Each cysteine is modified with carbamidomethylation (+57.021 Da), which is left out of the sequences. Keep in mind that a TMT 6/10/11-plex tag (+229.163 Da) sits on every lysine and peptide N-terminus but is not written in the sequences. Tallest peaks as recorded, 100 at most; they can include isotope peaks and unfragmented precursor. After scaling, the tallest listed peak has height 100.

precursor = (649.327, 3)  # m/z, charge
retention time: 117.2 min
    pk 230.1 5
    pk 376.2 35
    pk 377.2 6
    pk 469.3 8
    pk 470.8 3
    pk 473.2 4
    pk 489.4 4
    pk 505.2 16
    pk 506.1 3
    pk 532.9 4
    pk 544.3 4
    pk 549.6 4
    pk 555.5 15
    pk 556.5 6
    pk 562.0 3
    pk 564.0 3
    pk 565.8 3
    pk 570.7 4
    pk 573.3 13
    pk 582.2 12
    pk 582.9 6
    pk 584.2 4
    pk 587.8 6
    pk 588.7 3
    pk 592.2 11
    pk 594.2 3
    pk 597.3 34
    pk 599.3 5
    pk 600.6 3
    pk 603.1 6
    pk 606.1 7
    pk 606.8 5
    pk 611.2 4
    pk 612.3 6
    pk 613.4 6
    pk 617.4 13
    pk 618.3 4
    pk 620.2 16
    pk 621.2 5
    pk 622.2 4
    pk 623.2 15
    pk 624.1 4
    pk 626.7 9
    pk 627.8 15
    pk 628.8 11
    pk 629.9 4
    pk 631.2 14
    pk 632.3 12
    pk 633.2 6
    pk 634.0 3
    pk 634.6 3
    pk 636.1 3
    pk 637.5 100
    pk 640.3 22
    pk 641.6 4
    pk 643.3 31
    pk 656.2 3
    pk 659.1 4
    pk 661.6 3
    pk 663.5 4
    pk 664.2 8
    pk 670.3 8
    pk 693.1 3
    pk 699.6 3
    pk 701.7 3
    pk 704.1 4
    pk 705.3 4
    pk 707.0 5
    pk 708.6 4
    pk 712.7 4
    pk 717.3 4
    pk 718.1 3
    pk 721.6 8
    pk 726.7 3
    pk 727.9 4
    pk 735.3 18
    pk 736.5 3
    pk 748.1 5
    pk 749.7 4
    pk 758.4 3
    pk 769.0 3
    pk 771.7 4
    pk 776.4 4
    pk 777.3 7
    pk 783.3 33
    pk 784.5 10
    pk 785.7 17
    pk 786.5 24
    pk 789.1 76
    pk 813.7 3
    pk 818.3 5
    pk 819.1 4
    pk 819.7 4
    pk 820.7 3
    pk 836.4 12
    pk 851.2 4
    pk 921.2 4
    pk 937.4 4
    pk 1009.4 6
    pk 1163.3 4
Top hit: FVFCPETTDDEK
Chance of being right: 0.99
Could also be: -
Mods: only the fixed ones; Chemical formula: C81[13C]8H134N16[15N]2O28S; Intensity explained: 35%; Cleavages seen: 8 of 11; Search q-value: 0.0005; Organism: Mus musculus; Precursor neutral mass: 1944.959 Da
Fragment matches:
376.2,y1
469.3,y6++
505.2,y2 or b6++
555.5,b7++
573.3,y8-H2O++
582.2,y8++
597.3,b8-H2O++
620.2,y3
621.2,y3 M+1
623.2,b3
624.1,b3 M+1
643.3,p-H2O+++
664.2,b9++
721.6,b10++
735.3,y4
736.5,y4 M+1
783.3,b4
785.7,b11++ or y11++
836.4,y5
937.4,y6
1009.4,b6

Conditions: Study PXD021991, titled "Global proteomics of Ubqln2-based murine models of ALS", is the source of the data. Species in the dataset: Homo sapiens and Mus musculus. Recorded for this sample: material: hippocampus; tmt channels: Ubqln2 knockout and wild type littermates mixed; method: TMT10-plex SPS-MS3, Orbitrap Fusion; fraction: 7. The protease here was trypsin. Note that fragmentation was by CID. Expect fragment mass errors of up to 0.5 m/z.